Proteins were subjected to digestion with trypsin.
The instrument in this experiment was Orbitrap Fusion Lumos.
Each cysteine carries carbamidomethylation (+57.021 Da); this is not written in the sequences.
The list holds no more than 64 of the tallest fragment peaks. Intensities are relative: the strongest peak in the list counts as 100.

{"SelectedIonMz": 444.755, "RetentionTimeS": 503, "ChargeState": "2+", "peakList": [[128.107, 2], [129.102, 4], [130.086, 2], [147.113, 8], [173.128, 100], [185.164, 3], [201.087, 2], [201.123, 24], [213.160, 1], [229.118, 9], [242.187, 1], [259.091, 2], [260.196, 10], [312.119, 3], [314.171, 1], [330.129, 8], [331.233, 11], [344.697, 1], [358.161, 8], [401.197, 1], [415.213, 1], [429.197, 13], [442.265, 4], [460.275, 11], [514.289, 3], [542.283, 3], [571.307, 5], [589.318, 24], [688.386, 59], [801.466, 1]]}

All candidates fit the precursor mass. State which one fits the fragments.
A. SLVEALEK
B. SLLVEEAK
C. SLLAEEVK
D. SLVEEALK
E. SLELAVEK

The answer is SLVEEALK, option D. Matches among the b and y ions: 7 for A, 5 for B, 6 for C, 9 for D and 6 for E.

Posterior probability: 0.99
Explained peaks: y1-H2O = 129.10, y1-NH3 = 130.09, y1 = 147.11, a2 = 173.13, LV-CO internal = 185.16, EA internal = 201.09, b2 = 201.12, LV internal = 213.16, VE internal = 229.12, y2-H2O = 242.19, EE internal = 259.09, y2 = 260.20, EEA-H2O internal = 312.12, EAL internal = 314.17, EEA internal = 330.13, y3 = 331.23, y6^2+ = 344.70, VEE internal = 358.16, VEEA internal = 429.20, y4-H2O = 442.27, y4 = 460.28, y5-H2O = 571.31, y5 = 589.32, y6 = 688.39, y7 = 801.47